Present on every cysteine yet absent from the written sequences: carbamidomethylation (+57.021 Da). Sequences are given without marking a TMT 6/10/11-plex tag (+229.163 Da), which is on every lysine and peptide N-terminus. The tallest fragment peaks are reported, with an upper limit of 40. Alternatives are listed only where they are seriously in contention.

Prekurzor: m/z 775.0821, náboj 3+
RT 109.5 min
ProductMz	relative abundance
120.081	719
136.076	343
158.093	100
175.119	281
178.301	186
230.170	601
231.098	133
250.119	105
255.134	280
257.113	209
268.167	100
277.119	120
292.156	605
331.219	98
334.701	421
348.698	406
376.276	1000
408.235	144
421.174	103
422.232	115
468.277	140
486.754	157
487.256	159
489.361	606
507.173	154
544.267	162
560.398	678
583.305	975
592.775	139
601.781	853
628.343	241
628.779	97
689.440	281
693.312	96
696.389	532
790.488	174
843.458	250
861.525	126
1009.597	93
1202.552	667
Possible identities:
* THDIFEDDIFATEAIK | almost certain, 99%
Monoisotopic mass: 2322.2149 Da
Precursor mass error: +4.1 ppm
Explained intensity: 78%
Bond coverage: 14 of 15
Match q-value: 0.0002
Source protein: WASH complex subunit 2 (Washc2, Q6PGL7)
Position in protein: 1224-1239
Organism: Mus musculus
Observed mass: 2322.224 Da
Peak annotations: 376.276 -> y1, 583.305 -> b3, 601.781 -> b8^2, 120.081 -> imm F, 560.398 -> y3, 1202.552 -> b8, 489.361 -> y2, 292.156 -> b3^2, 230.170 -> whole tag, 696.389 -> b4, 348.698 -> b4^2, 689.440 -> y4, 843.458 -> b5, 790.488 -> y5, 544.267 -> b7^2, 487.256 -> b6^2 isotope, 486.754 -> b6^2, 507.173 -> int FEDD, 468.277 -> b2, 592.775 -> b8-18^2, 231.098 -> int TE, 861.525 -> y6, 277.119 -> int FE, 422.232 -> b5^2, 331.219 -> b1

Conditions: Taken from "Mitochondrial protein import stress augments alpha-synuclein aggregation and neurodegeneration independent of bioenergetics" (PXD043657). Taxonomy: Mus musculus. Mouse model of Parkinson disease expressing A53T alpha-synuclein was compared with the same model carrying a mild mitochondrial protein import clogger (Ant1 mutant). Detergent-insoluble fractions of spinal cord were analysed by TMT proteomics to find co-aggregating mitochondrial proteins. Sample details: material: spinal cord, Triton X-100 insoluble fraction; extract: 0.5% Triton X-100 insoluble fraction. The peptides result from digestion with trypsin. Acquisition instrument: Orbitrap Fusion Lumos.